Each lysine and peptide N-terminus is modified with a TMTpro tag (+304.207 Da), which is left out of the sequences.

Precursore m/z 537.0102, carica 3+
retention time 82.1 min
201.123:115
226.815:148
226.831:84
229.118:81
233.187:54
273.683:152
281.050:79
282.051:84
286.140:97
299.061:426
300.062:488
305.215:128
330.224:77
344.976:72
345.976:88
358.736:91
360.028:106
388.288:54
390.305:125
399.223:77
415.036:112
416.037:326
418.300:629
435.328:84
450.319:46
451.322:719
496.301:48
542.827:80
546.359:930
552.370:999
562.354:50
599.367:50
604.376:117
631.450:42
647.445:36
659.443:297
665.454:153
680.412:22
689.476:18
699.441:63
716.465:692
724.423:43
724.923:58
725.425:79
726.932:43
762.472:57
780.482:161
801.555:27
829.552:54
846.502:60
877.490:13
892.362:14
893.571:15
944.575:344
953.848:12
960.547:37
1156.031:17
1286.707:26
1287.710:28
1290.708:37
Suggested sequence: IQLGLDLTK, probability 0.65; or IQLGIDLTK, probability 0.35
Assigned peaks for the first candidate:
m/z 552.370: y2
m/z 546.359: b2
m/z 451.322: y1
m/z 716.465: b4
m/z 418.300: b1
m/z 944.575: b6
m/z 659.443: b3
m/z 780.482: y4
m/z 665.454: y3
m/z 305.215: cleaved tag
m/z 390.305: a1
m/z 201.123: int(LD-CO)
m/z 286.140: int(GLD)
m/z 229.118: int(LD)
m/z 399.223: int(LGLD)
m/z 699.441: b4-NH3
m/z 762.472: y4-H2O
m/z 829.552: b5
m/z 631.450: a3
m/z 647.445: y3-H2O
m/z 801.555: a5
m/z 893.571: y5

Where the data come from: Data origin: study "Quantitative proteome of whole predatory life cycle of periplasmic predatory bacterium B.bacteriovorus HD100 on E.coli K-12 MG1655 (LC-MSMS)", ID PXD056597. Origin (species): Bdellovibrio bacteriovorus HD100. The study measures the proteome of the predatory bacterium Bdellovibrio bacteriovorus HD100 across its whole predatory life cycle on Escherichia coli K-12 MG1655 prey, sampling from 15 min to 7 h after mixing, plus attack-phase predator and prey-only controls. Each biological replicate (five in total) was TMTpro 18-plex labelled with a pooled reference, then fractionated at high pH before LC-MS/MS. Sample conditions: strain: HD100 and K-12 MG1655; material: cell pellet; genotype: wild type; medium: Ca/HEPES buffer. Digested with trypsin. Measurements were performed with Orbitrap Fusion Lumos as the instrument.